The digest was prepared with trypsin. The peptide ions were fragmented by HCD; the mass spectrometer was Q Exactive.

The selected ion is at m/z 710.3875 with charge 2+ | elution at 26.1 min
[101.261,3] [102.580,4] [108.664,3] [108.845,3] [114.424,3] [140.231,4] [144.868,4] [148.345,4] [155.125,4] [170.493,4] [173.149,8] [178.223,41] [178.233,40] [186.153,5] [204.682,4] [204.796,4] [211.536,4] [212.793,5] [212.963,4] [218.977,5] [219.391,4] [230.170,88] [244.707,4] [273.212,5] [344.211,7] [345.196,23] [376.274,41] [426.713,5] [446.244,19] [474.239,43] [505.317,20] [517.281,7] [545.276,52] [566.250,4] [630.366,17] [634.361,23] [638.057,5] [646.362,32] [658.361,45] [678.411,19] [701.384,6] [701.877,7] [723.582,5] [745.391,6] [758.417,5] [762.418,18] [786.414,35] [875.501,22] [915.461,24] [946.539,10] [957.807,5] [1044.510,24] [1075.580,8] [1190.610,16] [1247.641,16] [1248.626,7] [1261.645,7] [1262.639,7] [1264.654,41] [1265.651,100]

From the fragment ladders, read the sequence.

A precursor at m/z 710.3875 with charge 2+ means a neutral mass of 1418.760 Da.

y series (read from the C-terminus; start 19.018, water plus a proton):
y1 376.274: +357.256 = K(+229.16)
y2 505.317: +129.043 = E
y3 634.361: +129.044 = E
y4 762.418: +128.057 = Q
y5 875.501: +113.083 = L/I
y6 946.539: +71.038 = A
y7 1075.580: +129.041 = E
Between the last y ion and the whole peptide (MH+): 344.19 = D with the terminal +229.16

Starting from a proton (1.007), the b series reads from the N-terminus:
b1 345.196: +344.189 = D with the terminal +229.16
b2 474.239: +129.043 = E
b3 545.276: +71.037 = A
b4 658.361: +113.085 = L/I
b5 786.414: +128.053 = Q
b6 915.461: +129.047 = E
b7 1044.510: +129.049 = E
From the final b ion to the full peptide (MH+, water subtracted): 357.25 = K(+229.16)

The assignment is [TMT6plex]-DEALQEEK[TMT6plex], and calculation gives its mass as 1418.766 Da. The masses do not tell L from I, so that choice is not read from the ladders.

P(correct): 99%
Marked peaks: {"230.170": "whole tag", "345.196": "b1", "376.274": "y1", "446.244": "a2", "474.239": "b2", "505.317": "y2", "517.281": "a3", "545.276": "b3", "630.366": "a4", "634.361": "y3", "658.361": "b4", "701.384": "precursor-H2O^2+", "701.877": "precursor-NH3^2+", "745.391": "y4-NH3", "762.418": "y4", "786.414": "b5", "875.501": "y5", "915.461": "b6", "946.539": "y6", "1044.510": "b7", "1075.580": "y7"}